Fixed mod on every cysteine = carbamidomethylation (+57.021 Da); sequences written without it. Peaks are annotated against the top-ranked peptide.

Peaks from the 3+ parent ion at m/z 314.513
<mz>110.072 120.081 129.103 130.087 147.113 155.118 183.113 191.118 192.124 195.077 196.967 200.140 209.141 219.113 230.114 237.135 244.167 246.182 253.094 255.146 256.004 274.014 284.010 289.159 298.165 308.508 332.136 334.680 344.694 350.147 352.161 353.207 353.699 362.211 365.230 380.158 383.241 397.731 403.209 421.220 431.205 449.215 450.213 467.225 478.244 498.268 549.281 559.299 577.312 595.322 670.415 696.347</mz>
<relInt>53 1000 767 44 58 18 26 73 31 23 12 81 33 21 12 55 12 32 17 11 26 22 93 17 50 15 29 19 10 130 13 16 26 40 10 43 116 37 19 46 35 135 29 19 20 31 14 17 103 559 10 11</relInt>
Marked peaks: 147.113 -> y1; 246.182 -> y2; 383.241 -> y3; 192.124 -> y3 2+; 498.268 -> y4; 595.322 -> y5; 298.165 -> y5 2+; 362.211 -> y6 2+; 397.731 -> y7 2+; 219.113 -> b2; 696.347 -> b6; 129.103 -> y1-H2O; 130.087 -> y1-NH3; 365.230 -> y3-H2O; 577.312 -> y5-H2O; 289.159 -> y5-H2O 2+; 353.207 -> y6-H2O 2+; 353.699 -> y6-NH3 2+; 191.118 -> a2; 308.508 -> precursor-H2O 3+; 200.140 -> int AK; 209.141 -> int HV-CO; 237.135 -> int HV; 253.094 -> int DH; 350.147 -> int PDH; 352.161 -> int DHV; 449.215 -> int PDHV; 478.244 -> int KPDH; 110.072 -> immonium H; 120.081 -> immonium F
Candidates:
1. FAKPDHVK (confidence 99%)
Molecular formula: C44H68N12O11
Calculated monoisotopic mass: 940.5131 Da
Matched intensity: 87%
Bond coverage: 7 of 7
Protein match: rRNA methyltransferase 3, mitochondrial (MRM3, Q9HC36)
Order not shown by the fragments: none

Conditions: Species sampled: Homo sapiens. Peptide fragmentation: HCD.